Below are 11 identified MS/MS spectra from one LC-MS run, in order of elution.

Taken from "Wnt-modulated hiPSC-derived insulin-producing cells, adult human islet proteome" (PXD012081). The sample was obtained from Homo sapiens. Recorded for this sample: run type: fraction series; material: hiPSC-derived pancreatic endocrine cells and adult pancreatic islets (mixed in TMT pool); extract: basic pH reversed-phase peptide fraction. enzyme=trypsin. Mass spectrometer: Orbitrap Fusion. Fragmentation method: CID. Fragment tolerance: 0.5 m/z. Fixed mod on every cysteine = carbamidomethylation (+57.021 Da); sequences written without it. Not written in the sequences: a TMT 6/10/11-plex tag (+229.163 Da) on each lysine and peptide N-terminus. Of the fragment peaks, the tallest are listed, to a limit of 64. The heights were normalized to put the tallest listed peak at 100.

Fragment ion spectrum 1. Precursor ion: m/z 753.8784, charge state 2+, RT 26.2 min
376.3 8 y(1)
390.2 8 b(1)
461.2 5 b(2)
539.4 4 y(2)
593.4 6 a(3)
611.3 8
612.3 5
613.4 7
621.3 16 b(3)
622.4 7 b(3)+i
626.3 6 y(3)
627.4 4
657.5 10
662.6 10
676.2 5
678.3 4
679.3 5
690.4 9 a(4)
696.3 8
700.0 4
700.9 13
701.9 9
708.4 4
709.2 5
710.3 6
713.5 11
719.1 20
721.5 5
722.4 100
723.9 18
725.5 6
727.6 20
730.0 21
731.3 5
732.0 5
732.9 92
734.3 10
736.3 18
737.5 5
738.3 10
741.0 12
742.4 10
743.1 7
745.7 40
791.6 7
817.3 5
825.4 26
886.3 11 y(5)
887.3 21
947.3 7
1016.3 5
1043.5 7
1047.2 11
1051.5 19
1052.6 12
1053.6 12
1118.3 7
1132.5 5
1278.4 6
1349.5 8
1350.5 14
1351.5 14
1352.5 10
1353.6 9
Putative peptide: CACPYSYK
ID confidence: probable, 90%
Calculated mass: 1505.7413 Da; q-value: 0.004; Species: Homo sapiens; Residues whose order the peaks leave open: P4-Y5

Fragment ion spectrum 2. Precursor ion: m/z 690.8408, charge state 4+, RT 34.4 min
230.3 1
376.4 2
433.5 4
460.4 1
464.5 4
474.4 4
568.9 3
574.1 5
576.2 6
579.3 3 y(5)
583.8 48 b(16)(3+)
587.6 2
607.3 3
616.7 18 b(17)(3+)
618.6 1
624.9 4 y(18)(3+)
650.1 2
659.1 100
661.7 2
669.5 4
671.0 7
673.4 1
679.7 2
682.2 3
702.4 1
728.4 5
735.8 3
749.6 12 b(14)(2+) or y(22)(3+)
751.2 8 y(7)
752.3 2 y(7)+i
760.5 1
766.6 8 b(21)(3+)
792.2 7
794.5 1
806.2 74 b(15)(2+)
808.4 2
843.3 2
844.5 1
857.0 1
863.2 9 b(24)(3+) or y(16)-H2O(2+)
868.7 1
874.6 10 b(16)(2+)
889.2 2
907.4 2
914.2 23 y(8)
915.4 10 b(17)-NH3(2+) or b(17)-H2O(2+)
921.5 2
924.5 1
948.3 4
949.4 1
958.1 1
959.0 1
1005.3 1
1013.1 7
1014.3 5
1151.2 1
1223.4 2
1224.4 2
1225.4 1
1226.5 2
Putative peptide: TSPTSGEGARPGGIIHVYGDDSSDR
ID confidence: secure, 99%
Calculated mass: 2759.3314 Da; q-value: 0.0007; Species: Homo sapiens; Residues whose order the peaks leave open: T1-E7, G8-I15, G19-D20, S22-R25

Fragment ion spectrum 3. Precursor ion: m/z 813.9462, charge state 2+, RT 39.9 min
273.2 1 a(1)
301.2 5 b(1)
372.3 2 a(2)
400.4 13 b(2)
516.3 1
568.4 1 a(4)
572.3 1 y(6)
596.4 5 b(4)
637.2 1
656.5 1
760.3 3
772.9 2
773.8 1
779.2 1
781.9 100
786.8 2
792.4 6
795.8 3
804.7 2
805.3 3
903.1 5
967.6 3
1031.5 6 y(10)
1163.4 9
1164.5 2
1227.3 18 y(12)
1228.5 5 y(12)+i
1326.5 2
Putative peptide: AVPVPNM[+15.9949]TPSGVGR
ID confidence: probable, 90%
Calculated mass: 1625.8762 Da; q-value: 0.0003; Species: Homo sapiens; Residues whose order the peaks leave open: P3-V4, P5-T8, P9-R14

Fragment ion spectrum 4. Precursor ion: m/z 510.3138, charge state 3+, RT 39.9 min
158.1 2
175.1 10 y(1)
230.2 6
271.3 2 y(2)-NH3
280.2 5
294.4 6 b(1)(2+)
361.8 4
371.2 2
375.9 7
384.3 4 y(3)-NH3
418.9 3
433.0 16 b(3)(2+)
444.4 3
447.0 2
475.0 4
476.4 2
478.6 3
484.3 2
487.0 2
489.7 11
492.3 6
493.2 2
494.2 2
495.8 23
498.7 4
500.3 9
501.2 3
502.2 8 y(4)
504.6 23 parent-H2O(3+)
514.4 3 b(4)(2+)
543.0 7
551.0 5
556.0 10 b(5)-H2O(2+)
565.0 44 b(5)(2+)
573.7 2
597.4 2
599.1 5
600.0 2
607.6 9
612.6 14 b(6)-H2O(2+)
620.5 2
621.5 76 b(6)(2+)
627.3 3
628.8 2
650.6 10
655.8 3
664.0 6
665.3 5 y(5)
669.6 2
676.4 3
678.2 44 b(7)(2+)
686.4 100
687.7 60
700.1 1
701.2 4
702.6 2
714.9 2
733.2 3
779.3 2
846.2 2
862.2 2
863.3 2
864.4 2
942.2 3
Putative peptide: KYNYTLLR
ID confidence: secure, 99%
Calculated mass: 1527.9179 Da; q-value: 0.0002; Species: Homo sapiens; Residues whose order the peaks leave open: Y2-N3

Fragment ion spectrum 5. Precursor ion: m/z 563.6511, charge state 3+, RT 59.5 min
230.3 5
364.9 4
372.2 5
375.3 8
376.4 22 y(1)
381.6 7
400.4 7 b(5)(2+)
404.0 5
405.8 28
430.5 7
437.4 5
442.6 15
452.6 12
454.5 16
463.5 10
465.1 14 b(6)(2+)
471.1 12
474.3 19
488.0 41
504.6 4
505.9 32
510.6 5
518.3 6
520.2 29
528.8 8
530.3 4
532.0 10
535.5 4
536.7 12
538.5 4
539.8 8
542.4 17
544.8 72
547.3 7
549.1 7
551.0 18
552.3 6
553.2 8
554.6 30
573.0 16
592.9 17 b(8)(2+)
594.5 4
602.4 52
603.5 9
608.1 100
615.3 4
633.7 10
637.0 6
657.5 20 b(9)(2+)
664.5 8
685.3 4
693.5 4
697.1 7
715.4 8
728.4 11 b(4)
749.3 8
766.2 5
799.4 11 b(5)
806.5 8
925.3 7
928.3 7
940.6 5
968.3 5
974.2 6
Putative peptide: WQALAEQQEK
ID confidence: probable, 90%
Calculated mass: 1687.9299 Da; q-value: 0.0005; Species: Homo sapiens; Residues whose order the peaks leave open: W1-L4

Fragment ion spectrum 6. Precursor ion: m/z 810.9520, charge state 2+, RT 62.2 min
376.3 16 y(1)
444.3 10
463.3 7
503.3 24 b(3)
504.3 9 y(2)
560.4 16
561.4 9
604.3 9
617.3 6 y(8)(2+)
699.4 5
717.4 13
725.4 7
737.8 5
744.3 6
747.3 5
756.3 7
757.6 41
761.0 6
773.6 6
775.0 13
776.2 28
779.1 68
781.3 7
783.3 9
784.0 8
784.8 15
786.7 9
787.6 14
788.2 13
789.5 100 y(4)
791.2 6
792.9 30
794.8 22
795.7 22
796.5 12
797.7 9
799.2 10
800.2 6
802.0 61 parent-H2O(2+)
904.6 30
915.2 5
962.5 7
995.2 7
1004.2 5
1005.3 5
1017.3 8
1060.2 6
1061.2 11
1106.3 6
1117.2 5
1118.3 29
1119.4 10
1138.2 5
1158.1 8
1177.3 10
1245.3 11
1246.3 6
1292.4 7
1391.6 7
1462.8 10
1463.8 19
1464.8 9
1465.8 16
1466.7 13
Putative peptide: ASDSELERQK
ID confidence: probable, 95%
Calculated mass: 1619.8884 Da; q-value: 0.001; Species: Homo sapiens; Residues whose order the peaks leave open: A1-S2, S4-L6, E7-R8

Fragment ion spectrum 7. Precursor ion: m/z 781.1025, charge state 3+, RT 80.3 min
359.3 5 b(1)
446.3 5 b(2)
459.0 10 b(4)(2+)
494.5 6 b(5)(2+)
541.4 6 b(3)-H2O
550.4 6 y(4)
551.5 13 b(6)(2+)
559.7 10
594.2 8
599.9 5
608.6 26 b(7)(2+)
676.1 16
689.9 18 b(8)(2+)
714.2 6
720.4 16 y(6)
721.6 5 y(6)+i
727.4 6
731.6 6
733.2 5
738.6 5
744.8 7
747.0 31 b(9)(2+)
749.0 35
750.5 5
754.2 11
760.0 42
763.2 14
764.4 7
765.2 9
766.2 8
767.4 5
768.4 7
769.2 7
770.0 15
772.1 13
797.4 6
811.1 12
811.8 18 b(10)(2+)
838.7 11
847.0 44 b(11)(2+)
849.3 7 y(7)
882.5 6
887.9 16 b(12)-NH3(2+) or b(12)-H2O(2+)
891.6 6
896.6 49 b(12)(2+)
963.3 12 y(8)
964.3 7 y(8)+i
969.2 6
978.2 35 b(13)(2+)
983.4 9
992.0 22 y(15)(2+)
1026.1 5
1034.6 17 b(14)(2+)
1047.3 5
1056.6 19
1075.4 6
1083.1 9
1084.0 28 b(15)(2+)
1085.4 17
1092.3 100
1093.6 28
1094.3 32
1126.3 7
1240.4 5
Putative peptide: ESLKANNYNEAVYLVR
ID confidence: secure, 99%
Calculated mass: 2340.2843 Da; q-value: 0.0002; Species: Homo sapiens; Residues whose order the peaks leave open: L3-K4

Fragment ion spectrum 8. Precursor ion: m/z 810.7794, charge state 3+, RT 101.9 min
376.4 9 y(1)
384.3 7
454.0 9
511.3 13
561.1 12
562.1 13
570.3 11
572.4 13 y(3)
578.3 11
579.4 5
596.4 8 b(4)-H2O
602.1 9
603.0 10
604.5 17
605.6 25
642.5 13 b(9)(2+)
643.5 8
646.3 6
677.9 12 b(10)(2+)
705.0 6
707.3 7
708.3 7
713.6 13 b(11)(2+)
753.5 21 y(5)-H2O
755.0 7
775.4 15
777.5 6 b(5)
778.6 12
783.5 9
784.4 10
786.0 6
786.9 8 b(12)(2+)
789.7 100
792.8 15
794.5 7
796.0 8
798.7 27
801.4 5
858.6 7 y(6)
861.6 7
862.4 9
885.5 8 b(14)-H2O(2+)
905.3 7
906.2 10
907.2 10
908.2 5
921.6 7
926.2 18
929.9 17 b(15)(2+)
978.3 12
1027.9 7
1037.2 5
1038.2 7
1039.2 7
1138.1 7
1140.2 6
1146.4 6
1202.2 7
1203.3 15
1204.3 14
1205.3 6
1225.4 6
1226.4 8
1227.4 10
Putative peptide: VGEVYQQLHAAM[+15.9949]SQAPVK
ID confidence: secure, 99%
Calculated mass: 2429.3143 Da; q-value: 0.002; Species: Homo sapiens; Residues whose order the peaks leave open: V1-Y5, Q6-H9, S13-A15, P16-V17

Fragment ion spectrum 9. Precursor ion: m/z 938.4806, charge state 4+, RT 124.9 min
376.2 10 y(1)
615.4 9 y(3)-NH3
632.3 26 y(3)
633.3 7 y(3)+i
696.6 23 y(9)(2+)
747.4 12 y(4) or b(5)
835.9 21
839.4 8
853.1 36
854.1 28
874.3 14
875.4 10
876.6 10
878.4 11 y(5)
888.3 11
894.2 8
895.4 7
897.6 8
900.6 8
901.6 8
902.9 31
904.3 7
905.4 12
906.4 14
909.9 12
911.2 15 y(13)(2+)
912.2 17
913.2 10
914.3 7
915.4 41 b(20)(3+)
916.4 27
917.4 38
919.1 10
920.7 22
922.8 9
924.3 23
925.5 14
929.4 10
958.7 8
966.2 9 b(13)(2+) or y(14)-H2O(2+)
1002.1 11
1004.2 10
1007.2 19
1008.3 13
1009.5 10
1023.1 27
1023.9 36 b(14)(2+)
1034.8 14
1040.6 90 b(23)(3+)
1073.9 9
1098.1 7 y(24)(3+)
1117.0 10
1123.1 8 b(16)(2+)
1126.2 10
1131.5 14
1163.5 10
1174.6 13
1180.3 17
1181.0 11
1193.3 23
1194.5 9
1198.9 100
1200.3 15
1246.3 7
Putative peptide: ETSSLQELEAQKQDAQDRLDEMDQQK
ID confidence: secure, 99%
Calculated mass: 3749.8986 Da; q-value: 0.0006; Species: Homo sapiens; Residues whose order the peaks leave open: E1-T2, S3-Q13, A15-Q16, R18-D20, M22-D23

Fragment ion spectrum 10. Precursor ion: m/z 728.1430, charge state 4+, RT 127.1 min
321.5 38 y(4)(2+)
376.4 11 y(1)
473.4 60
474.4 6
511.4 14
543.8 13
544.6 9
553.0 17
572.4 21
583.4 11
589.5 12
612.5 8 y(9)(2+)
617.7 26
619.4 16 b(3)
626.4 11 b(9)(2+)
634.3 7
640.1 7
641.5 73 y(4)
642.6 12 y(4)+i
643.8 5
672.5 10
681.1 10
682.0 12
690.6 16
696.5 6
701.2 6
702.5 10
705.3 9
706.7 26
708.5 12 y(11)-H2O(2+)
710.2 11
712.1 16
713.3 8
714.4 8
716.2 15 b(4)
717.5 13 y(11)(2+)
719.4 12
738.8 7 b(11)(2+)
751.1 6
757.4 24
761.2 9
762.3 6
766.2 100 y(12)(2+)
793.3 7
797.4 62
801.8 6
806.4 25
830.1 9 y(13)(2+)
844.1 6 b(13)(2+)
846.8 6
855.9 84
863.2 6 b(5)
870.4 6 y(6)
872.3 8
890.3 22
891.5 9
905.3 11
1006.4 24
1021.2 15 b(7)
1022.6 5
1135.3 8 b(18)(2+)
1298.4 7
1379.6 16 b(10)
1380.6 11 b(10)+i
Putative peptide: FELPM[+15.9949]GTTEQPPLPQQTQPPAK
ID confidence: secure, 98%
Calculated mass: 2908.5410 Da; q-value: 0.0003; Species: Homo sapiens; Residues whose order the peaks leave open: F1-L3, G6-T7, T8-E9, P12-L13, P14-Q16, T17-Q18, P19-A21

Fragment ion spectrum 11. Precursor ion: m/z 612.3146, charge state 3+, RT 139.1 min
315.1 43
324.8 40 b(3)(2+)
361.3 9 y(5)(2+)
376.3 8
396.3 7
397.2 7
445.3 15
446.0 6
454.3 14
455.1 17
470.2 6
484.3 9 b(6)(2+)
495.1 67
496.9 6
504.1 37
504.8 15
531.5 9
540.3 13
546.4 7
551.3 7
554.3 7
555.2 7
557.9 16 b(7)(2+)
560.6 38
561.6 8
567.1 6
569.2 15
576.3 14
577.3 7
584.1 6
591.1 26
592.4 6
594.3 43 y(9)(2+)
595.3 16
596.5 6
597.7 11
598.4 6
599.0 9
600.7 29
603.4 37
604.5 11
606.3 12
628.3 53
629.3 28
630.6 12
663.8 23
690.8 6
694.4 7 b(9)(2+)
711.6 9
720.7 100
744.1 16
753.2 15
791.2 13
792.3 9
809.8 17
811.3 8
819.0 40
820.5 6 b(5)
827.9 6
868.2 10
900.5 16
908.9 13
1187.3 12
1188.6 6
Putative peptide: RFDTAFFLCCLR
ID confidence: probable, 90%
Calculated mass: 1833.9221 Da; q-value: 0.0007; Species: Homo sapiens; Residues whose order the peaks leave open: R1-D3, T4-A5, L8-C9, C10-R12